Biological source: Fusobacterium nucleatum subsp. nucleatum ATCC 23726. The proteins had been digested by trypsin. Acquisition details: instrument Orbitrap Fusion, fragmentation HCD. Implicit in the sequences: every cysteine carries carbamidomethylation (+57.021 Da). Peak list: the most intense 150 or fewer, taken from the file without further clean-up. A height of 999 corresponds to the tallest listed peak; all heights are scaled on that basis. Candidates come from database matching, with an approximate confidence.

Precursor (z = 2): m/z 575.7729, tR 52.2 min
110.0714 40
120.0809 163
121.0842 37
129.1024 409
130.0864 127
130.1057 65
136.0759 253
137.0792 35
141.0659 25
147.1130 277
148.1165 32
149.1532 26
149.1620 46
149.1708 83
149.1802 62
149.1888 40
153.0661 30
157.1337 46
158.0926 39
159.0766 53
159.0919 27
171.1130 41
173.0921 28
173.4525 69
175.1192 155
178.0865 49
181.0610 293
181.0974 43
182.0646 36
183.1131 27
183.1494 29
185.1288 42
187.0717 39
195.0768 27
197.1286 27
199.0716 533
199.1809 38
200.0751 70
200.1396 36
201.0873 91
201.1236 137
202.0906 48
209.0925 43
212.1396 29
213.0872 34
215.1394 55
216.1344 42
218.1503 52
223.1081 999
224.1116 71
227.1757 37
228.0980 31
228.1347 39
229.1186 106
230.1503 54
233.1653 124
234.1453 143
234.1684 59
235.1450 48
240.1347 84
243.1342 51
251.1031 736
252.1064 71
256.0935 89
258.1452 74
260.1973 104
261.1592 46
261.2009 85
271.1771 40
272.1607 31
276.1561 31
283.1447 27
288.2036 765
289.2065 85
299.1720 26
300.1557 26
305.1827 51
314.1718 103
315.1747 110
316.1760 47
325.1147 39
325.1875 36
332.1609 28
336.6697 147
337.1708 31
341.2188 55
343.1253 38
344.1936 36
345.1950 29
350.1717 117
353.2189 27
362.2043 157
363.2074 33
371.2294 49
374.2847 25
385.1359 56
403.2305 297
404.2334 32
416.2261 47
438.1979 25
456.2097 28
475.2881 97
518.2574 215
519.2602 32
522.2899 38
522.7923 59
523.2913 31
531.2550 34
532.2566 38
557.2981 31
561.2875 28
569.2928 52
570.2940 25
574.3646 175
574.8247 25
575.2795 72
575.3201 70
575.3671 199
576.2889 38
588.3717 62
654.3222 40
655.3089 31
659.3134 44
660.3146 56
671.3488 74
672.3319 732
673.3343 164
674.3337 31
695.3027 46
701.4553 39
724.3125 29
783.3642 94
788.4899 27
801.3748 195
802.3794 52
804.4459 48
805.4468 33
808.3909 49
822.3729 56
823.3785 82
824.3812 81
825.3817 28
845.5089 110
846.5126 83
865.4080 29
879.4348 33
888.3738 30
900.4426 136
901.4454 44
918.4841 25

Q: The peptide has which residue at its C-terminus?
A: Arginine (R).

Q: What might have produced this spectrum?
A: SYVEPGN[Deamidated]DLR 99%

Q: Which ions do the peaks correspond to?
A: imm Y at 136.0759, imm Y isotope at 137.0792, y1-NH3 at 158.0926, y1 at 175.1192, internal VE-CO at 201.1236, a2 at 223.1081, a2 isotope at 224.1116, internal VE at 229.1186, b2 at 251.1031, b2 isotope at 252.1064, y2-NH3 at 271.1771, y2 at 288.2036, y2 isotope at 289.2065, b3-H2O at 332.1609, y6++ at 336.6697, y6++ isotope at 337.1708, b3 at 350.1717, internal PGN[Deamidated]D at 385.1359, y3 at 403.2305, y3 isotope at 404.2334, y4 at 518.2574, y4 isotope at 519.2602, y9++ at 532.2566, y6-H2O at 654.3222, y6-NH3 at 655.3089, y6 at 672.3319, y6 isotope at 673.3343, y6 2nd isotope at 674.3337, y7-H2O at 783.3642, y7 at 801.3748, y7 isotope at 802.3794, y8 at 900.4426, y8 isotope at 901.4454

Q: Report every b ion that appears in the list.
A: b2 and b3.

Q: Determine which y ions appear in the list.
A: y1, y2, y3, y4, y6, y7, y8 and y9.

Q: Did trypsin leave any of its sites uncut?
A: Missed sites: 0.

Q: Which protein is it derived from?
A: Chaperone protein DnaJ (dnaJ, Q8RH03), residues 126 to 135.